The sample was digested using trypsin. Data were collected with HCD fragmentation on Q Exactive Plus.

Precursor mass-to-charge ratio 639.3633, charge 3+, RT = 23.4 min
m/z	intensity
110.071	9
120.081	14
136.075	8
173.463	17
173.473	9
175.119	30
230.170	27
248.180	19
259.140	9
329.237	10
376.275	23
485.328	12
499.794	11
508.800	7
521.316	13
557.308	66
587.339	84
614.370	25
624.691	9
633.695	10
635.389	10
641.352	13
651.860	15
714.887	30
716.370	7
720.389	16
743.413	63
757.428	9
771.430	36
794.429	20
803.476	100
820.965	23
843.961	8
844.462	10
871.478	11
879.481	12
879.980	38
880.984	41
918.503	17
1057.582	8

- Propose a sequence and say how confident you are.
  {"[+229.1629]-VGVEEVRDPAFLVTR": "99%"}

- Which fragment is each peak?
  175.119 y1 | 635.389 y5 | 803.476 y7 | 918.503 y8 | 587.339 y10 2+ | 651.860 y11 2+ | 794.429 y14 2+ | 329.237 b1 | 485.328 b3 | 614.370 b4 | 743.413 b5 | 499.794 b7 2+ | 557.308 b8 2+ | 641.352 b10 2+ | 714.887 b11 2+ | 771.430 b12 2+ | 820.965 b13 2+ | 871.478 b14 2+ | 259.140 y2-NH3 | 1057.582 y9-NH3 | 120.081 immonium F | 230.170 cleaved tag